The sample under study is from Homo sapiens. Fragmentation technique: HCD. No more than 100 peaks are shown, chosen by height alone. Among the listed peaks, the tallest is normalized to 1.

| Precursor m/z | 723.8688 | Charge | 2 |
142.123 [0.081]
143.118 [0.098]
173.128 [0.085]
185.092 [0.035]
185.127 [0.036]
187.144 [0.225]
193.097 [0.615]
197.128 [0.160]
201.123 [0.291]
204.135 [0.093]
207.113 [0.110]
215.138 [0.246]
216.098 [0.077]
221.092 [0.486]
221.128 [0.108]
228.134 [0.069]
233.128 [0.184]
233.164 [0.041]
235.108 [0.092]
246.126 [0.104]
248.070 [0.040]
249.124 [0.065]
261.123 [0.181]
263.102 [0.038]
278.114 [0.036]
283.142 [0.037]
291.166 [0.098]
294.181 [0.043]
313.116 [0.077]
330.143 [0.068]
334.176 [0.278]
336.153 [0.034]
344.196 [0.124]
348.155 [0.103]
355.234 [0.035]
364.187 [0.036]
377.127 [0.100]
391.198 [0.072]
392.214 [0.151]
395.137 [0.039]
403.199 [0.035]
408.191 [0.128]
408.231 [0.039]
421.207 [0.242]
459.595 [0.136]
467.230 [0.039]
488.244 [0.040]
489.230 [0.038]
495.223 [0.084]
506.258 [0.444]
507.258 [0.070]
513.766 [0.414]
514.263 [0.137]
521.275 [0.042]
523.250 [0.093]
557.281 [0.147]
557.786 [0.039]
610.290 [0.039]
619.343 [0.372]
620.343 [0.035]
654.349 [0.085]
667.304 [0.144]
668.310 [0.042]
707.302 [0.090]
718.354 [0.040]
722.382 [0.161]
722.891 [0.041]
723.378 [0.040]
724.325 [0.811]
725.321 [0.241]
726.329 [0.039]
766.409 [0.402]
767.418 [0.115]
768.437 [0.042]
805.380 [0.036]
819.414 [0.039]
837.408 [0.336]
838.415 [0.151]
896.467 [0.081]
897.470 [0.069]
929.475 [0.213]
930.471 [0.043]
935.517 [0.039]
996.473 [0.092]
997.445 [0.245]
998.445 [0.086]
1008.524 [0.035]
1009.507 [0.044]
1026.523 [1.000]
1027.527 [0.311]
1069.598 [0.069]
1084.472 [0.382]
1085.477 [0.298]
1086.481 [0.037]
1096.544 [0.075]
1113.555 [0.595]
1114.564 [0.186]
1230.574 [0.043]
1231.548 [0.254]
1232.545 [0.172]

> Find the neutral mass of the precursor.
1445.723 Da, where the mass equals 2 times (m/z − 1.00728).

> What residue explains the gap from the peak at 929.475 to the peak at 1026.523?
The residue mass of proline (P) is 97.053, which matches the gap of 97.048.

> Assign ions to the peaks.
y(2): 204.135
y(3): 291.166
y(4): 392.214
y(5): 506.258
y(6): 619.343
y(7): 766.409
y(8): 929.475
y(9): 1026.523
y(9)++: 513.766
y(10): 1113.555
y(10)++: 557.281
b(2): 221.092
b(3): 334.176
b(4): 421.207
y(5)-H2O: 488.244
y(5)-NH3: 489.230
y(9)-H2O: 1008.524
y(9)-NH3: 1009.507
b(4)-H2O: 403.199
a(2): 193.097
internal IS-CO: 173.128
internal SP: 185.092
internal IS: 201.123
internal NT: 216.098
internal IN: 228.134
internal PY-CO: 233.128
internal PY: 261.123
internal SPY-H2O: 330.143
internal SPY: 348.155
internal YIS: 364.187
internal PYF: 408.191
internal SPYF: 495.223
internal PYFI: 521.275
y(5) iso1: 507.258
y(9)++ iso1: 514.263
y(10)++ iso1: 557.786
y(6) iso1: 620.343
y(7) iso1: 767.418
y(8) iso1: 930.471
y(9) iso1: 1027.527
y(10) iso1: 1114.564

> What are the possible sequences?
GYISPYFINTSKG
Assignment confidence: 99%

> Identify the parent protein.
60 kDa heat shock protein, mitochondrial (HSPD1, P10809), residues 222 to 234.

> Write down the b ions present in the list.
b2, b3 and b4.

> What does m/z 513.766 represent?
The m/z 513.766 peak is y(9)++, meaning the last 9 residues (PYFINTSKG), charge 2+.

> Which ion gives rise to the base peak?
m/z 1026.523 is identified as y(9), representing the last 9 residues (PYFINTSKG), charge 1+.